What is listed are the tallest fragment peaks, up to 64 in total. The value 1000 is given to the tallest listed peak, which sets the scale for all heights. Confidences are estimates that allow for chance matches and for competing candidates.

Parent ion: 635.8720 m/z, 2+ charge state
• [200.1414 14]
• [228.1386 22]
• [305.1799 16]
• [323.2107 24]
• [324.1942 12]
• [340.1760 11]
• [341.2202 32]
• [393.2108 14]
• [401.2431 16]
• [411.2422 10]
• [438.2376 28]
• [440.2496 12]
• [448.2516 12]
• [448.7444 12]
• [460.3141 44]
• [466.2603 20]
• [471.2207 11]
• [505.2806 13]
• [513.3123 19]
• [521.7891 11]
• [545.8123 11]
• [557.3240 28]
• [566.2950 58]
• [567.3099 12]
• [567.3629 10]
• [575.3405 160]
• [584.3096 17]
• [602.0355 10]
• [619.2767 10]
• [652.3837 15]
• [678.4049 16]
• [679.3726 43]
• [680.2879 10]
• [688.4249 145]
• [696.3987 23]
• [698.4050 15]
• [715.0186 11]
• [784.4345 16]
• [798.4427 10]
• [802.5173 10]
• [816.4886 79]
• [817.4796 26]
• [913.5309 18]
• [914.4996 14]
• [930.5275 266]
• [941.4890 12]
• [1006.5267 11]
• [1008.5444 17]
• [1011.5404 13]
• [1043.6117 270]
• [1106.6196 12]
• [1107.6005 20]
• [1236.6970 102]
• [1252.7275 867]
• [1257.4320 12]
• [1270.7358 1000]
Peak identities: 460.3141 [y3 +K[hydroxyisobutyryl]VK], 575.3405 [y4 +D], 688.4249 [y5 +I], 816.4886 [y6 +Q], 930.5275 [y7 +N], 1043.6117 [y8 +L], 341.2202 [b3 +QVL], 696.3987 [b6 +NQI], 323.2107 [b3-H2O], 324.1942 [b3-NH3], 438.2376 [b4-NH3], 566.2950 [b5-NH3], 679.3726 [b6-NH3], 1008.5444 [b8-NH3], 1106.6196 [b9-H2O], 1107.6005 [b9-NH3], 200.1414 [a2], 1270.7358 [precursor], 471.2207 [internal NQID]
Shortlist:
1. QVLNQIDK[hydroxyisobutyryl]VK, probability 0.90
PTMs: hydroxyisobutyrylation on K8
Elemental formula: C56H99N15O18
Monoisotopic mass: 1269.7293 Da
Error: +0.2 ppm
Share of listed intensity explained: 61%
Organism: Mus musculus
Measured neutral mass: 1269.729 Da

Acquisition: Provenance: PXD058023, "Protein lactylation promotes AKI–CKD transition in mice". The sample was obtained from Mus musculus. Conditions of this sample: material: kidney. Digest: trypsin. Instrument of acquisition: timsTOF Pro. The peak lists were processed by MaxQuant, which moves fragments of known charge to their 1+ m/z.